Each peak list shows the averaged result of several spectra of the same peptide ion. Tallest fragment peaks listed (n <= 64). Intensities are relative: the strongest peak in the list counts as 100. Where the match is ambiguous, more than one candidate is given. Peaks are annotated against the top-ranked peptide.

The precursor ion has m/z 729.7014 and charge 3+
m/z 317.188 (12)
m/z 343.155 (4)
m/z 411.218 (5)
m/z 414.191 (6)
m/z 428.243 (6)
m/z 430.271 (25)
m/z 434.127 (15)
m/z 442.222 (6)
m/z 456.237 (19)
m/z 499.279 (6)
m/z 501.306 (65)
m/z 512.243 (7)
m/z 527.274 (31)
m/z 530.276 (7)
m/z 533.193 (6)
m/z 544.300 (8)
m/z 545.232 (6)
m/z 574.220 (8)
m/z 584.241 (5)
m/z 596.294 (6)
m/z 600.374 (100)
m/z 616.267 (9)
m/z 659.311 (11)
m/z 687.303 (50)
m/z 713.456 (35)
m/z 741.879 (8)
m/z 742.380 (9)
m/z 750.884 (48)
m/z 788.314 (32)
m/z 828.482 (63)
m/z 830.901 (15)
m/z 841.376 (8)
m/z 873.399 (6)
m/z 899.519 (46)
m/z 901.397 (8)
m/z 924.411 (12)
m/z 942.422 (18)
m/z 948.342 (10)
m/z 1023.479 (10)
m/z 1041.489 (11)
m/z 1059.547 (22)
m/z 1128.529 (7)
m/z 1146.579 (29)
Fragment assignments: 317.19 [y3], 428.24 [a5], 430.27 [y4], 434.13 [internal SC(+57.02)AD], 442.22 [internal PGTVS], 456.24 [b5], 499.28 [a6], 501.31 [y5], 527.27 [b6], 530.28 [y10(2+)], 600.37 [y6], 659.31 [a7], 687.30 [b7], 713.46 [y7], 741.88 [y15-H2O(2+)], 742.38 [y15-H2O(2+) 13C], 750.88 [y15(2+)], 828.48 [y8], 830.90 [y16(2+)], 841.38 [b9], 899.52 [y9], 924.41 [b10-H2O], 942.42 [b10], 1023.48 [b11-H2O], 1041.49 [b11], 1059.55 [y10], 1128.53 [b12], 1146.58 [y11]
Peptide call: AALEAAC(+57.02)PGTVSC(+57.02)ADIVALAAR
Probability: 0.99
Runners-up: none in contention
Mods: carbamidomethylation on C7 and carbamidomethylation on C13; Elemental formula: C91H155N27O31S2; Calculated monoisotopic mass: 2186.0824 Da; Explained intensity: 84%; Bond coverage: 14 of 21; Order taken from the database: A1-A5, P8-G9, A20-R22

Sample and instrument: Organism: Zea mays. Peptide fragmentation: CID.